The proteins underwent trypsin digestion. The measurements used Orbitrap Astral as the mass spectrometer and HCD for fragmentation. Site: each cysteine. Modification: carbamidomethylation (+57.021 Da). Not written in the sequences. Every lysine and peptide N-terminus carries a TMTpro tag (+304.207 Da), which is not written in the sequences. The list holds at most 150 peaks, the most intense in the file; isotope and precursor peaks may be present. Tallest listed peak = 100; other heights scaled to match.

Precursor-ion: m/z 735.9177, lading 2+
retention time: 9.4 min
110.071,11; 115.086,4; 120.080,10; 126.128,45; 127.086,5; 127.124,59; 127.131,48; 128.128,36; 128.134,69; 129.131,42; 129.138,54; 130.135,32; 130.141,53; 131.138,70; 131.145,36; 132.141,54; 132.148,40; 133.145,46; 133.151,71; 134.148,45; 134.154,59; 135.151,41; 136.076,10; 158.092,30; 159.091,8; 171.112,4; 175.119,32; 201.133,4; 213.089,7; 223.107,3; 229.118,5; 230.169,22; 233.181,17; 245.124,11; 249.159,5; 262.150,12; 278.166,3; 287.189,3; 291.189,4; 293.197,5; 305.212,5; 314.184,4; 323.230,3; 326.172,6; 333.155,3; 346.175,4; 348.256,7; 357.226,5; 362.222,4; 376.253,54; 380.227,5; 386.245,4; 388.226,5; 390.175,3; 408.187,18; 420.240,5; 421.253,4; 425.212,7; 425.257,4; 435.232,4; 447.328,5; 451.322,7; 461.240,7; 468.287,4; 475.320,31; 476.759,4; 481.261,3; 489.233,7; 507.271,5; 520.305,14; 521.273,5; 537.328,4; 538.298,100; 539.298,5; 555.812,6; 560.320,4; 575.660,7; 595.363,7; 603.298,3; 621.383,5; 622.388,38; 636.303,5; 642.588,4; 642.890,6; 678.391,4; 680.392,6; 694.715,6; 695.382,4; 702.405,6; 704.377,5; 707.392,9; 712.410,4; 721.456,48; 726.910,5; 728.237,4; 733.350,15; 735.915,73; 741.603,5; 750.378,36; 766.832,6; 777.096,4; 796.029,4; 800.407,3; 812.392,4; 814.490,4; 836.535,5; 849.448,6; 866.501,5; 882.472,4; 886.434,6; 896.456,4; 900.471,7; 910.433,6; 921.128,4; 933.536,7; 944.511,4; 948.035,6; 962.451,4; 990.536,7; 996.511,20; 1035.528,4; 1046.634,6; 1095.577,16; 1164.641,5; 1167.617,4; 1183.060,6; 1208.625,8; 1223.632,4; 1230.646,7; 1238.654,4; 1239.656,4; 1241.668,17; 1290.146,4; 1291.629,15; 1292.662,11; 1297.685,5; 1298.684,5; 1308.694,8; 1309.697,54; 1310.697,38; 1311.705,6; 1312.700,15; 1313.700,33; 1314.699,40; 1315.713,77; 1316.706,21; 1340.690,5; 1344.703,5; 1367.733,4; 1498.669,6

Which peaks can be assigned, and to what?
538.30 y4; 735.92 precursor^2+; 133.15 reporter ion; 131.14 reporter ion; 128.13 reporter ion; 127.12 reporter ion; 134.15 reporter ion; 376.25 b1; 132.14 reporter ion; 129.14 reporter ion; 130.14 reporter ion; 721.46 b4; 127.13 reporter ion; 133.15 reporter ion; 126.13 reporter ion; 134.15 reporter ion; 129.13 reporter ion; 135.15 reporter ion; 132.15 reporter ion; 622.39 b3; 128.13 reporter ion; 131.15 reporter ion; 750.38 y6; 130.14 reporter ion; 175.12 y1; 475.32 b2; 158.09 y1-NH3; 996.51 y8; 408.19 y3-NH3; 1095.58 y9; 733.35 y6-NH3; 262.15 y2; 245.12 y2-NH3; 136.08 immonium Y; 120.08 immonium F; 933.54 b6; 489.23 internal PDIY; 348.26 a1; 425.21 y3; 213.09 internal PD; 326.17 internal PDI; 849.45 y7; 229.12 internal DI; 636.30 y5-NH3; 726.91 precursor-H2O^2+; 305.21 cleaved tag; 521.27 y4-NH3; 539.30 y4 iso1; 447.33 a2

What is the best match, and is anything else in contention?
AVFVPDIYSR (99%)

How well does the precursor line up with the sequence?
The theoretical m/z is 735.9174, which gives an error of +0.4 ppm.

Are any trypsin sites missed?
None.

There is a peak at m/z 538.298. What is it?
The signal at m/z 538.298 is annotated y4: the last 4 residues (IYSR), charge 1+.